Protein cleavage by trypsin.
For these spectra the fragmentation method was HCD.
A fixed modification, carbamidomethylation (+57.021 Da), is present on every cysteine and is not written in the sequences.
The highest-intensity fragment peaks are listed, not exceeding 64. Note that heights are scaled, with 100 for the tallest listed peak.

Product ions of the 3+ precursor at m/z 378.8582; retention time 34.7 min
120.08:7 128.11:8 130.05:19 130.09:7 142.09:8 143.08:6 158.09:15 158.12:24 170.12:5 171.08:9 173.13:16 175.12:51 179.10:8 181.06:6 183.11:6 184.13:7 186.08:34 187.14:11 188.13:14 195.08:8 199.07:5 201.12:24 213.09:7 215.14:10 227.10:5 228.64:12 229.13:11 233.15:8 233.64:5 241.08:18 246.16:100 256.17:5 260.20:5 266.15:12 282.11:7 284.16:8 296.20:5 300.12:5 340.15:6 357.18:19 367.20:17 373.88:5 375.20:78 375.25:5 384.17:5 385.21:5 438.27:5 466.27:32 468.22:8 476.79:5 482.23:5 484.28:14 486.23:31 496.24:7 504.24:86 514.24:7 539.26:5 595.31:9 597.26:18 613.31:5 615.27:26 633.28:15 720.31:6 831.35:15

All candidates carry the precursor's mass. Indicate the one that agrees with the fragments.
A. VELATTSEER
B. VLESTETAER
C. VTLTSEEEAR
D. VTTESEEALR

Answer: C

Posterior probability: 99%
Fragment annotation: 246.16: y2; 504.24: y4; 375.20: y3; 175.12: y1; 486.23: y4-H2O; 615.27: y5-H2O; 201.12: b2; 173.13: a2; 158.09: y1-NH3; 633.28: y5; 484.28: b5-H2O; 229.13: y2-NH3; 187.14: int(TL-CO); 215.14: int(TL); 179.10: y3-H2O 2+; 183.11: b2-H2O; 720.31: y6; 296.20: b3-H2O; 613.31: b6-H2O